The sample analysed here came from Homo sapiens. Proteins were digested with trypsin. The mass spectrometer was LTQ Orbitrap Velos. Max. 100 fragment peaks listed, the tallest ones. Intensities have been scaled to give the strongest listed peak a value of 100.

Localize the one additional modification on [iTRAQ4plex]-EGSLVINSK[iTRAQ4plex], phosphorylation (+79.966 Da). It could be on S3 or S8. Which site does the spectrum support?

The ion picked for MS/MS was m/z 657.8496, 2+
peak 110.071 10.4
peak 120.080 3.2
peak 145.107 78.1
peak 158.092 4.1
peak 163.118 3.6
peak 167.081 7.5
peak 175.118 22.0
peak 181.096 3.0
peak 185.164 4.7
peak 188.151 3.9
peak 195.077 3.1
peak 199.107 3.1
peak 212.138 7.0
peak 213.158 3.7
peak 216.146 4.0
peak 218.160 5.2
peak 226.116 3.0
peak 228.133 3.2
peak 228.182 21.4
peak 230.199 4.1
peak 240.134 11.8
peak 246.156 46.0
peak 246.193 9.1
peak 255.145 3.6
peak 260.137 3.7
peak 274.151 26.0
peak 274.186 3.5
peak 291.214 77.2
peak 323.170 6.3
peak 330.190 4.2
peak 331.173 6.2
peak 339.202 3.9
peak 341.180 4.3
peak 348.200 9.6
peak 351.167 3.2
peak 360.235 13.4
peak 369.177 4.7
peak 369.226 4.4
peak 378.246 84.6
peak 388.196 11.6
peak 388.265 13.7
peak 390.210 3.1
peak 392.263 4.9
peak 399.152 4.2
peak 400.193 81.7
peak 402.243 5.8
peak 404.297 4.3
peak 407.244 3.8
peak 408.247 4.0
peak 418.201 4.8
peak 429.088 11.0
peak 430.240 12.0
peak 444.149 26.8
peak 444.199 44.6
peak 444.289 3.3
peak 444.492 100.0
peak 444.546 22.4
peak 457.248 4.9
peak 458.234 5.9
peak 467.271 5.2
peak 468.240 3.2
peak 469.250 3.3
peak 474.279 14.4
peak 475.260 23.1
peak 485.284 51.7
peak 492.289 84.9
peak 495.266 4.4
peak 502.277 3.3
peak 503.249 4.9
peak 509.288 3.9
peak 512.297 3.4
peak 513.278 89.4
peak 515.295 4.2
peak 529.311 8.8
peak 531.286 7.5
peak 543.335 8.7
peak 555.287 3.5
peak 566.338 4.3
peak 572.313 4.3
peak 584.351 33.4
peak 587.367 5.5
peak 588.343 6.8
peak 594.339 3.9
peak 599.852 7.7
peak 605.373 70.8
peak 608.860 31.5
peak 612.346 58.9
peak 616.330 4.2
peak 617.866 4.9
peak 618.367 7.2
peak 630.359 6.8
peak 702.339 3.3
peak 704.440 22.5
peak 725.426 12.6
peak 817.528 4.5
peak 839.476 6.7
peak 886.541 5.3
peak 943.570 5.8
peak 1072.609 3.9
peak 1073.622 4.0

The fragment evidence, y2 at 378.246, y3 at 492.289 and y4 at 605.373, agrees with S3 but not with S8. With the modification at S3, the peptide reads [iTRAQ4plex]-EGS[Phospho]LVINSK[iTRAQ4plex].

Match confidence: secure, 99%
Peaks accounted for:
- 291.214: y1
- 378.246: y2
- 492.289: y3
- 605.373: y4
- 704.440: y5
- 817.528: y6
- 274.151: b1
- 331.173: b2
- 274.186: y1-NH3
- 360.235: y2-H2O
- 474.279: y3-H2O
- 475.260: y3-NH3
- 587.367: y4-H2O
- 588.343: y4-NH3
- 886.541: y7-H3PO4
- 943.570: y8-H3PO4
- 400.193: b3-H3PO4
- 513.278: b4-H3PO4
- 612.346: b5-H3PO4
- 725.426: b6-H3PO4
- 839.476: b7-H3PO4
- 246.156: a1
- 608.860: p-H3PO4++
- 185.164: internal-LV-CO
- 213.158: internal-LV
- 228.133: internal-IN
- 145.107: cleaved tag